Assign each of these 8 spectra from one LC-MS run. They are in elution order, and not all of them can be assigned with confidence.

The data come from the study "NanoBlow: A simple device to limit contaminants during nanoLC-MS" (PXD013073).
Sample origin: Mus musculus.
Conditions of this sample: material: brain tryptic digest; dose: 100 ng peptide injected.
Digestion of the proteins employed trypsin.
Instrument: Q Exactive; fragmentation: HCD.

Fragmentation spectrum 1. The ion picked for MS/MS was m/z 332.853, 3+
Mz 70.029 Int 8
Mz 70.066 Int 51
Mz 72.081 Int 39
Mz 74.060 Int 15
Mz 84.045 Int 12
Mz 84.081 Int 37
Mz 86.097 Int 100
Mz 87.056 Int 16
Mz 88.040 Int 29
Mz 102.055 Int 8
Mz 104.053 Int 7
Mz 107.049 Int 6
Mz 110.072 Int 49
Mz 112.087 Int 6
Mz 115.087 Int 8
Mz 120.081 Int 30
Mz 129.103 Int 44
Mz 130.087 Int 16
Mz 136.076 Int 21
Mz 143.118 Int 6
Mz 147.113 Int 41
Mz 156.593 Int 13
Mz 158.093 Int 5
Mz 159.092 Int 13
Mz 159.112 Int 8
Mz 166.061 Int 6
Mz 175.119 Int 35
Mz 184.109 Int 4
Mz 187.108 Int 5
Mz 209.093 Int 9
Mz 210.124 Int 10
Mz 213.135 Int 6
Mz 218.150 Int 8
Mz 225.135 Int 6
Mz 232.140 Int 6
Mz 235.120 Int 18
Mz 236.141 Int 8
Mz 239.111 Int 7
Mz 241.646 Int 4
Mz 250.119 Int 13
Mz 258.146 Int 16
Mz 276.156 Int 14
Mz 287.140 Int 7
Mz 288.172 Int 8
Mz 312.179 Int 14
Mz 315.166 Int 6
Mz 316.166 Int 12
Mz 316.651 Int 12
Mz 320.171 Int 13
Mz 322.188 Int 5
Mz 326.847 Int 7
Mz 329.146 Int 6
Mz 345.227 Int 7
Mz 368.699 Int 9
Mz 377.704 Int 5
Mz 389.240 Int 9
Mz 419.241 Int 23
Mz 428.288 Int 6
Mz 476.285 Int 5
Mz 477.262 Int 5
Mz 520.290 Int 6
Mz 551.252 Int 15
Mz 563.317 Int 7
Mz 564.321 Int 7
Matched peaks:
175.119,y1
322.188,y2
419.241,y3
210.124,y3++
520.290,y4
377.704,y6++
477.262,b4
158.093,y1-NH3
320.171,y5-H2O++
368.699,y6-H2O++
225.135,b2-H2O
87.056,a1
326.847,prec-H2O+++
70.066,imm P
74.060,imm T
84.081,imm K-NH3
110.072,imm H
112.087,imm R-NH3
120.081,imm F
Shortlist:
* NKPHTPFR, near certain
Bonds covered: 5 of 7 | Order taken from the database: N1-K2, P3-H4

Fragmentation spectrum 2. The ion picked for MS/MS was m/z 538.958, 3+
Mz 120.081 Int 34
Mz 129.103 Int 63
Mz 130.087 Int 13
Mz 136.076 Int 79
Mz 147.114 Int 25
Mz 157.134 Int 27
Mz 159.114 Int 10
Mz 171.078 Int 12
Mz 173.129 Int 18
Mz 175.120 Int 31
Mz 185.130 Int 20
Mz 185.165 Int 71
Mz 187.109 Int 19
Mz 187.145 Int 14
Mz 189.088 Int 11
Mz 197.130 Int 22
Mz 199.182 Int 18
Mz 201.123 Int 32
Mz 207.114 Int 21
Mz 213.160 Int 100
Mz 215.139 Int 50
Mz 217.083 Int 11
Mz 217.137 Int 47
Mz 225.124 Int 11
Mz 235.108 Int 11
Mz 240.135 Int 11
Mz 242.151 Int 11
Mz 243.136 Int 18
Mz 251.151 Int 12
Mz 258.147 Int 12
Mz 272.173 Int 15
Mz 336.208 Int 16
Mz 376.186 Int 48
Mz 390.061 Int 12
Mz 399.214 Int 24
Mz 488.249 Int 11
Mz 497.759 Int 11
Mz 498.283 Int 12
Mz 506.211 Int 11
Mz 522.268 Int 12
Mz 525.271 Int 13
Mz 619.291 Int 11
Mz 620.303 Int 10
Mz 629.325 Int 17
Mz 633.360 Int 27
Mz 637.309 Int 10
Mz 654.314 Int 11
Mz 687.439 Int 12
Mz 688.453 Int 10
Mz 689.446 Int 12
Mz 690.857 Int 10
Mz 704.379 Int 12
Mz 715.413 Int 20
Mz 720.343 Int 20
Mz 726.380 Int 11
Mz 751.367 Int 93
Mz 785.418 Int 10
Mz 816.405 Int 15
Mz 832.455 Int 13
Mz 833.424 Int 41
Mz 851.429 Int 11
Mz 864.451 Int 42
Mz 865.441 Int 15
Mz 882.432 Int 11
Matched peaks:
147.114,y1
376.186,y6++
620.303,y10++
751.367,b6
864.451,b7
129.103,y1-H2O
130.087,y1-NH3
120.081,imm F
136.076,imm Y
Shortlist:
* LYVEVM(+15.99)LSC(+57.02)PLFK, likely

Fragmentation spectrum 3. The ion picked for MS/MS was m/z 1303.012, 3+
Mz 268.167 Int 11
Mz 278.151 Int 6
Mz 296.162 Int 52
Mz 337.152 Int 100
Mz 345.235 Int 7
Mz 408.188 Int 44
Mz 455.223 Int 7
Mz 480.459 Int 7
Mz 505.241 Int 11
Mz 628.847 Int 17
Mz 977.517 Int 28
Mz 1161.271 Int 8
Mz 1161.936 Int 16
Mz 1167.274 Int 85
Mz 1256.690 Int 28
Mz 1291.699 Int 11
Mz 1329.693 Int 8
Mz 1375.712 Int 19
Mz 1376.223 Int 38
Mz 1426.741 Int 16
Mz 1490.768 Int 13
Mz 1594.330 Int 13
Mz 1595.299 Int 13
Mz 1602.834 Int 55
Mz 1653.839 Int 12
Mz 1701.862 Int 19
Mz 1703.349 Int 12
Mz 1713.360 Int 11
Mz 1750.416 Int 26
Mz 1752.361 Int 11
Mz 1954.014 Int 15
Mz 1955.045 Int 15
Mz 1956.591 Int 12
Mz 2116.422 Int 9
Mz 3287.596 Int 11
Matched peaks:
1256.690,y10
628.847,y10++
1954.014,y17
977.517,y17++
1375.712,y25++
1602.834,y29++
1701.862,y31++
1750.416,y32++
337.152,b3
408.188,b4
505.241,b5
1594.330,y29-NH3++
268.167,internal GLP
278.151,internal PPT-H2O
296.162,internal PPT
455.223,internal TPQQ
1376.223,y25++ isotope
Shortlist:
* (-17.03)-QPQAPPTPQQTPATQTQGLPTQAQATPQHQQQHLLK, toss-up

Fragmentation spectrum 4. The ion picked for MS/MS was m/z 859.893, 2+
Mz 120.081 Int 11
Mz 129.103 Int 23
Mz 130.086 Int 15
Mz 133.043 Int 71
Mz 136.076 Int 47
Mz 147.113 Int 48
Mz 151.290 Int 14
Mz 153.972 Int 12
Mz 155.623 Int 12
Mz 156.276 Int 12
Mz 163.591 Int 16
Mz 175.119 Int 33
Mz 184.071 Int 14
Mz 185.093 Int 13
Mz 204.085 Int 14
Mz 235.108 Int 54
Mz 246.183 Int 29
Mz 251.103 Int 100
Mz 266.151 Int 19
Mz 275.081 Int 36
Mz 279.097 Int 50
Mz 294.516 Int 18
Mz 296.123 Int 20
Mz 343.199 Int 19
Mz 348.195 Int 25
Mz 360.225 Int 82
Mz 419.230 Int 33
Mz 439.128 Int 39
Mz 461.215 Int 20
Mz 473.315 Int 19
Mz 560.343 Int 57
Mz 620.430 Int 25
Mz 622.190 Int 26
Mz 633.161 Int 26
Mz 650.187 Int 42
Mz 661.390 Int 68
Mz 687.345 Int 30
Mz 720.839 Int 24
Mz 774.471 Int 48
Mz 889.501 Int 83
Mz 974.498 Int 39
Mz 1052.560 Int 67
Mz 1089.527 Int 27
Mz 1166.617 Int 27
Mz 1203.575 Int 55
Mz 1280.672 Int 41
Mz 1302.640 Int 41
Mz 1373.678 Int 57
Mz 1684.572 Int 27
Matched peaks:
147.113,y1
246.183,y2
360.225,y3
473.315,y4
560.343,y5
661.390,y6
774.471,y7
889.501,y8
1052.560,y9
1166.617,y10
1280.672,y11
720.839,y12++
279.097,b2
439.128,b3
129.103,y1-H2O
130.086,y1-NH3
343.199,y3-NH3
650.187,b5-NH3
251.103,a2
275.081,internal C(+57.02)N
133.043,imm C(cam)
136.076,imm Y
Shortlist:
* DYC(+57.02)NNYDLTSLNVK, near certain
Bonds covered: 12 of 13 | Order taken from the database: D1-Y2

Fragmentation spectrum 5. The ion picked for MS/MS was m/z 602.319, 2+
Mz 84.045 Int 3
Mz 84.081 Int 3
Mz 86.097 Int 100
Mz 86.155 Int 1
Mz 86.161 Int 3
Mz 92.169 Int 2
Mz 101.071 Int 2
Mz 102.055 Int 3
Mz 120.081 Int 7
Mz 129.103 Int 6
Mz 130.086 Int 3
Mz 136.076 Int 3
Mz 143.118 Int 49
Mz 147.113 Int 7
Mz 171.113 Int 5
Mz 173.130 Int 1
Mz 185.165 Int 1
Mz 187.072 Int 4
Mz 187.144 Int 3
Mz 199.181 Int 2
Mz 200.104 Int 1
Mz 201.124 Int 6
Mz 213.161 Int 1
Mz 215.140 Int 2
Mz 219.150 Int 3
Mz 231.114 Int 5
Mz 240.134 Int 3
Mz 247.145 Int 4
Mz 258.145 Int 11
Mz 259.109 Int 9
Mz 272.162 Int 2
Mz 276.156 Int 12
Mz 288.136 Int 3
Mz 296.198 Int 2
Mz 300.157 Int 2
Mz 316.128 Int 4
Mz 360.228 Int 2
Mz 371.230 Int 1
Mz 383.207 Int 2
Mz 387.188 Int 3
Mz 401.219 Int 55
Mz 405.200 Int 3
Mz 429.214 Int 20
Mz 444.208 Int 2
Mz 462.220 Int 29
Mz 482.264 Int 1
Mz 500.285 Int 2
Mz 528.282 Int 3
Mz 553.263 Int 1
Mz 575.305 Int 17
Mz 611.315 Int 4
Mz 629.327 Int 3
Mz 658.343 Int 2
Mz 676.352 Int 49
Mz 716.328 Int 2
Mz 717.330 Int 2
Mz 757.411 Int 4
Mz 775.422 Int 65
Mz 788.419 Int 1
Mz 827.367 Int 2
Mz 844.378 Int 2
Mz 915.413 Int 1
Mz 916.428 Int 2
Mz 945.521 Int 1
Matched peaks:
147.113,y1
276.156,y2
405.200,y3
462.220,y4
575.305,y5
676.352,y6
775.422,y7
945.521,y9
259.109,b2
316.128,b3
429.214,b4
528.282,b5
629.327,b6
129.103,y1-H2O
130.086,y1-NH3
258.145,y2-H2O
387.188,y3-H2O
444.208,y4-H2O
658.343,y6-H2O
757.411,y7-H2O
611.315,b6-H2O
84.045,a1
231.114,a2
288.136,a3
401.219,a4
500.285,a5
143.118,internal GI-CO
171.113,internal GI
173.130,internal VT-CO
185.165,internal IV-CO
187.072,internal GE
187.144,internal TI-CO
201.124,internal VT
213.161,internal IV
215.140,internal TI
272.162,internal TIG
300.157,internal IGE
371.230,internal GIVT
84.081,imm K-NH3
86.097,imm L/I
101.071,imm Q
102.055,imm E
120.081,imm F
Shortlist:
* (-17.03)-QFGIVTIGEEK, near certain
Bonds covered: 9 of 10 | Order taken from the database: Q1-F2

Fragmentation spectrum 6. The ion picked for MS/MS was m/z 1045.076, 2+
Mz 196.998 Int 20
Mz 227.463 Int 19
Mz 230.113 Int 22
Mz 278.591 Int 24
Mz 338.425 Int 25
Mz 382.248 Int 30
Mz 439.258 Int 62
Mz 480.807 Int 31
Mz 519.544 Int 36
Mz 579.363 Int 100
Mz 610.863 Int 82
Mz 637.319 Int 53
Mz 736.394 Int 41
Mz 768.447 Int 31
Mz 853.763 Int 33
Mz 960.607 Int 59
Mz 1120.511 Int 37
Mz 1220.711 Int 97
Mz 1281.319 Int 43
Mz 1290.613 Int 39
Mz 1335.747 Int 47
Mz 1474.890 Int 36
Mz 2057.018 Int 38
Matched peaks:
579.363,y5
960.607,y9
480.807,y9++
1220.711,y11
610.863,y11++
1335.747,y12
768.447,y14++
439.258,b4
637.319,b6-H2O
736.394,b7-H2O
382.248,internal PVGK
Shortlist:
* (-17.03)-QTIIDTVDPYPVGKPPLPR, very likely
Bonds covered: 6 of 18 | Order taken from the database: Q1-I4, T6-V7, P9-Y10, P11-K14, P15-R19

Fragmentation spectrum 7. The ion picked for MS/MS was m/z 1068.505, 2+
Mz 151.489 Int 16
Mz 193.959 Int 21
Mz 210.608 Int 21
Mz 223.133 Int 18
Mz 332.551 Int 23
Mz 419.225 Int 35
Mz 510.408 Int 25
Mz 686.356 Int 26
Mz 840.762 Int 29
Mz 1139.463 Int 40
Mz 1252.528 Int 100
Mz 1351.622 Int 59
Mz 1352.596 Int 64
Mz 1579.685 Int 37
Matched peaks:
419.225,y4
1139.463,y10
1252.528,y11
1351.622,y12
1579.685,y14
Shortlist:
* ISAEGVDIVLDC(+57.02)LC(+57.02)GDNTGK, very likely
Bonds covered: 5 of 19 | Order taken from the database: I1-V6, D7-I8, D11-D16, N17-K20

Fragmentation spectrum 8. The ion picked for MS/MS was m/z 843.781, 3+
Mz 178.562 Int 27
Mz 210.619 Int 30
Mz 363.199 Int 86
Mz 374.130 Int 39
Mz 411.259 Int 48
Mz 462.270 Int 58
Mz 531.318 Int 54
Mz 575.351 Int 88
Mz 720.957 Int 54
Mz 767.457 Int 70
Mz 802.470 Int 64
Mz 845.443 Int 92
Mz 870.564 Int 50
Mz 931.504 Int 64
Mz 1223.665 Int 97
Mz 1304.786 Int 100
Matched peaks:
363.199,y3
462.270,y4
575.351,y5
802.470,y7
931.504,y8
845.443,y15++
411.259,b4-H2O
Shortlist:
* ITTIQGPEPGALQEYEQVLVSTR, very likely
Bonds covered: 6 of 22 | Order taken from the database: I1-E8, P9-Y15, Q17-V18, S21-R23